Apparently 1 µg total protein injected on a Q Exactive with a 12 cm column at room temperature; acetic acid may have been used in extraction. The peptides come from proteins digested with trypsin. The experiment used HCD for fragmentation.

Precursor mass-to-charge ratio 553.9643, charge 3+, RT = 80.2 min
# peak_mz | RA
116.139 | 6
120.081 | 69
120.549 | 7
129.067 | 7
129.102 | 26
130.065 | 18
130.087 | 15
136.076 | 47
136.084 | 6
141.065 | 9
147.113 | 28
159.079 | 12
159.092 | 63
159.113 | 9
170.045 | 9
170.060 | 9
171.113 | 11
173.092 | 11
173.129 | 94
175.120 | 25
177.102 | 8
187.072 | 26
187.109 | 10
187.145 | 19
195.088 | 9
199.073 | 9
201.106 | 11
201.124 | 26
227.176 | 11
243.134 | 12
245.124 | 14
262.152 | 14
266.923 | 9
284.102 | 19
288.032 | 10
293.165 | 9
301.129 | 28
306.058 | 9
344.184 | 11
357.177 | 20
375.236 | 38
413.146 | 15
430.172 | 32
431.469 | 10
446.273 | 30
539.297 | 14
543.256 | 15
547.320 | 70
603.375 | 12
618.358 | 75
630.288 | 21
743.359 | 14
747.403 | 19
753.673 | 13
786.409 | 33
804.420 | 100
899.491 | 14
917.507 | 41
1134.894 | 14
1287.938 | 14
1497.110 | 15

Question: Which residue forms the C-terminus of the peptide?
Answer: R, arginine.

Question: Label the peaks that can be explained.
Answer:
| m/z | ion |
|---|---|
| 175.120 | y1+ +R |
| 262.152 | y2+ +S |
| 375.236 | y3+ +L |
| 446.273 | y4+ +A |
| 547.320 | y5+ +T |
| 618.358 | y6+ +A |
| 747.403 | y7+ +E |
| 804.420 | y8+ +G |
| 917.507 | y9+ +I |
| 201.124 | b2+ +TV |
| 630.288 | b5+ +WNE |
| 245.124 | y2-NH3+ |
| 786.409 | y8-H2O+ |
| 899.491 | y9-H2O+ |
| 173.129 | a2+ |
| 171.113 | int(IG) |
| 173.092 | int(AT) |
| 187.072 | int(GE) |
| 227.176 | int(LI) |
| 243.134 | int(EL) |
| 301.129 | int(WN) |
| 357.177 | int(NEL) |
| 430.172 | int(WNE) |
| 543.256 | int(WNEL) |
| 159.092 | imm(W) |

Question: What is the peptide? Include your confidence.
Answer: TVWNELIGEATALSR (prob. 0.99)

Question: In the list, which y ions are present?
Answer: y1, y2, y3, y4, y5, y6, y7, y8 and y9.